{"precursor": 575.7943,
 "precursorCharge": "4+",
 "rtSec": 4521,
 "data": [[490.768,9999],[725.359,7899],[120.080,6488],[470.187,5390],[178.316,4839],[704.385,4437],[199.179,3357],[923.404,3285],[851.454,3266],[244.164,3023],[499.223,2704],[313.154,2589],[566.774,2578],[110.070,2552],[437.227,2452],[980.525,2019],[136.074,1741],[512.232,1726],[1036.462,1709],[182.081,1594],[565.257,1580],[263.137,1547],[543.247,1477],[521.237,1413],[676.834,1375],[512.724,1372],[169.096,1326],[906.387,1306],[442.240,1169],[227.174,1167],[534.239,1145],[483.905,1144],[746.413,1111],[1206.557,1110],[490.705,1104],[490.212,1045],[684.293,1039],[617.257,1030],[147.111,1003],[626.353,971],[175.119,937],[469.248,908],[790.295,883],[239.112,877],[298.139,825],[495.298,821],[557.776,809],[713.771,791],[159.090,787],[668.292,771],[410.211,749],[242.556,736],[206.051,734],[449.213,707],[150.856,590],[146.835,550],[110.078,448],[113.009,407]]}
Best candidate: IHWPVAFPAEGDPHQNLFPK
Estimated confidence: 0.90
PTMs: none; Chemical formula: C110H154N28O27; Share of listed intensity explained: 51%; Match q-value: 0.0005
Ions assigned:
- imm. H, 110.070
- imm. F, 120.080
- y1, 147.111
- imm. W, 159.090
- PA internal, 169.096
- y2, 244.164
- PAE internal, 298.139
- b3, 437.227
- y7(2+), 442.240
- PAEGD internal, 470.187
- y13(3+), 483.905
- y8(2+), 490.768
- y12(2+), 676.834
- b6, 704.385
- y13(2+), 725.359
- y6, 746.413
- b7, 851.454
- y8, 980.525

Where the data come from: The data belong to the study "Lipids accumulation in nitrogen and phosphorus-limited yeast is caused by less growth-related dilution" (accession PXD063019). Organisms in this study: Yarrowia lipolytica and Rhodotorula toruloides. Sample details: strain: IFO0880; material: cells; method: label-free data-dependent acquisition, Orbitrap Fusion Lumos. Protein cleavage by trypsin. These are HCD spectra.